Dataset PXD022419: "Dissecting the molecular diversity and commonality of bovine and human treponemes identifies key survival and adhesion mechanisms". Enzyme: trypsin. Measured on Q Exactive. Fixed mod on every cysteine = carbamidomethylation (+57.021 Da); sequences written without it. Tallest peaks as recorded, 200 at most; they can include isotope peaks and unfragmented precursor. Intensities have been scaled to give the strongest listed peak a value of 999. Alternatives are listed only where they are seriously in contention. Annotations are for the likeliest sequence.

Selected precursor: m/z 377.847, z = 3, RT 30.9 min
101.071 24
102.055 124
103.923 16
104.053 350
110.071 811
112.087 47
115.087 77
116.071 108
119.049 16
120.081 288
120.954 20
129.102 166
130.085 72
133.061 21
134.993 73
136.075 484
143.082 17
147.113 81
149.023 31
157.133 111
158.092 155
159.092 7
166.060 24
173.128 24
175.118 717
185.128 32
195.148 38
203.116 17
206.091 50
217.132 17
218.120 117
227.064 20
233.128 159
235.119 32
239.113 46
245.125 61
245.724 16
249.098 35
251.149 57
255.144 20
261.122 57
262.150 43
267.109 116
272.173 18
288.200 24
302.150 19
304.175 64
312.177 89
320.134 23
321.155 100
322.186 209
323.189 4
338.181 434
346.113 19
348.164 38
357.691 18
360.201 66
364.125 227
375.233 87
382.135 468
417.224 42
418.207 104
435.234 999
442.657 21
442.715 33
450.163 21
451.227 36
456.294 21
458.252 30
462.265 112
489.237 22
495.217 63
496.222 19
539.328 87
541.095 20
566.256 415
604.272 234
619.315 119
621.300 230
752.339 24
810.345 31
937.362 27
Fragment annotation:
y1	175.118
y2	338.181
y3	435.234
y3++	218.120
y6	810.345
b2	185.128
b3	322.186
b4	451.227
b5	566.256
y1-NH3	158.092
y2-NH3	321.155
y3-H2O	417.224
y3-NH3	418.207
b3-H2O	304.175
a2	157.133
int(PY-CO)	233.128
int(HE-CO)	239.113
int(HE-H2O)	249.098
int(IH)	251.149
int(PY)	261.122
int(HE)	267.109
int(HED-H2O)	364.125
int(HED)	382.135
int(IHED)	495.217
imm E	102.055
imm M	104.053
imm H	110.071
imm R-NH3	112.087
imm Y	136.075
b3 isotope	323.189
int(IHED) isotope	496.222
Ranking:
1. AIHEDMPYR (99%)
Share of listed intensity explained: 70%; Bonds covered: 7 of 8; Protein: peptidoglycan glycosyltransferase (HMPREF9195_01813, A0AA87TED0); Protein positions: 734-742; Stretches of unproven order: A1-I2